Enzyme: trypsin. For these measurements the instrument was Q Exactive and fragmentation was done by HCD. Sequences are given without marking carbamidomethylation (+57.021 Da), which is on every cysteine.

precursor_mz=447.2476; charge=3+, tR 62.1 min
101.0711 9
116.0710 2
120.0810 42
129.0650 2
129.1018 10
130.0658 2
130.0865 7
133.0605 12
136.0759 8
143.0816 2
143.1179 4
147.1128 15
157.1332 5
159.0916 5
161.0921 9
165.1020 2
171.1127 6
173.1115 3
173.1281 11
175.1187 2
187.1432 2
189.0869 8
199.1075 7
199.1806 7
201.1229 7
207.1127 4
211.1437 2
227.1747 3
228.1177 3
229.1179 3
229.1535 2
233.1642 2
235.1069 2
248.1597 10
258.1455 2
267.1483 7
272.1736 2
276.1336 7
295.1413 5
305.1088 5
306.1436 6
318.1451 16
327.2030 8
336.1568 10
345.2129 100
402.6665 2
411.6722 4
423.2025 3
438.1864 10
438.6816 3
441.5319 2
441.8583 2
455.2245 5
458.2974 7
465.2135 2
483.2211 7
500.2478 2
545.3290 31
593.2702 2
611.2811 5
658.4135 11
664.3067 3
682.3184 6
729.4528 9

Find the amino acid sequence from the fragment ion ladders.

At charge 3+, a precursor m/z of 447.2476 gives a neutral mass of 1338.721 Da.

y series, reading in from the C-terminus, initial value water plus a proton (19.018):
y1 147.1128: +128.0950 = K
y2 248.1597: +101.0469 = T
y3 345.2129: +97.0532 = P
y4 458.2974: +113.0845 = L/I
y5 545.3290: +87.0316 = S
y6 658.4135: +113.0845 = L/I
y7 729.4528: +71.0393 = A
The whole peptide (MH+) lies 610.28 above the last y ion, matching a stretch that the mass alone does not identify

b series, read from the N-terminus, starting from a proton (1.007):
b2 189.0869: +188.0796 = possibly G + M, or S + T (order not shown)
b3 336.1568: +147.0699 = F
b4 483.2211: +147.0643 = F
b5 611.2811: +128.0600 = Q
b6 682.3184: +71.0373 = A

Combined: <gap 188.0796>FFQALSLPTK. These steps give only the mass of each gap. I and L are not distinguished.

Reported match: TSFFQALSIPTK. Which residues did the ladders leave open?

188.0796 Da is TS, whose residues add up to 188.080.
Peptide mass: 1338.718 Da (calculated).

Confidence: 0.99
Marked peaks: {"y3+": 345.2129, "imm. F": 120.0810, "y5+": 545.3290, "b3-H2O+": 318.1451, "y1+": 147.1128, "y6+": 658.4135, "int(LS-CO)": 173.1281, "b3+": 336.1568, "y1-H2O+": 129.1018, "y2+": 248.1597, "imm. Q": 101.0711, "a2+": 161.0921, "y7+": 729.4528, "b2+": 189.0869, "y3-H2O+": 327.2030, "b4+": 483.2211, "y1-NH3+": 130.0865, "int(FQ)": 276.1336, "int(PT)": 199.1075, "int(LS)": 201.1229, "int(FF-CO)": 267.1483, "y4+": 458.2974, "b6+": 682.3184, "int(PT-CO)": 171.1127, "b5+": 611.2811, "int(FF)": 295.1413, "int(SF-CO)": 207.1127, "y3++": 173.1115, "b6-H2O+": 664.3067, "int(FFQ)": 423.2025, "b4-H2O+": 465.2135, "int(IP)": 211.1437, "y2-NH3++": 116.0710, "int(SF)": 235.1069, "b5-H2O+": 593.2702}